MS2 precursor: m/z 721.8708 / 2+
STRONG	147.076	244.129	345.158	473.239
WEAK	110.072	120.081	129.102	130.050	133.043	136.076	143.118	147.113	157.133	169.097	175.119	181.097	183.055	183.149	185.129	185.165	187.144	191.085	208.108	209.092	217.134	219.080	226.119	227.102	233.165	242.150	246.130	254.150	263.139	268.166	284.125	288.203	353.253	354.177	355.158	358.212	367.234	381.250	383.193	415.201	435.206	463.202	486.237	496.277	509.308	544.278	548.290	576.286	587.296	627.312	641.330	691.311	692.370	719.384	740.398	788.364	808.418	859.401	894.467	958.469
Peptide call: M[+15.9949]APFLDPAVIQPQ
Probability: 98%
Not ruled out: none
Modifications: oxidation on M1; Chemical formula: C66H103N15O19S; Monoisotopic mass: 1441.7275 Da; Intensity explained: 67%; Cleavages seen: 9 of 12; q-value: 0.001; Order not shown by the fragments: M1-A2, P3-F4, I10-Q11
Assignments:
mz,ion
147.076,y1
244.129,y2
219.080,b2
463.202,b4
576.286,b5
691.311,b6
788.364,b7
859.401,b8
958.469,b9
130.050,y1-NH3
226.119,y2-H2O
227.102,y2-NH3
354.177,y3-H2O
355.158,y3-NH3
627.312,b6-CH4SO
894.467,b9-CH4SO
191.085,a2
435.206,a4
548.290,a5
169.097,int(AP)
242.150,int(IQ)
268.166,int(PAV)
284.125,int(DPA)
358.212,int(PFL)
381.250,int(PAVI)
383.193,int(DPAV)
473.239,int(PFLD)
509.308,int(PAVIQ)
641.330,int(PFLDPA)
120.081,immonium F

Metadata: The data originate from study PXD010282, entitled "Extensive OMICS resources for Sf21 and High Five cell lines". The study covers Spodoptera frugiperda and Trichoplusia ni. Sample details: strain: Sf21; material: cells; extract: tryptic peptides, high pH reversed-phase prefractionated; method: MaxQuant Andromeda peak list, HCD FTMS. Cleaved with trypsin. Fragments with a clear isotope pattern were recalculated as singly charged ions.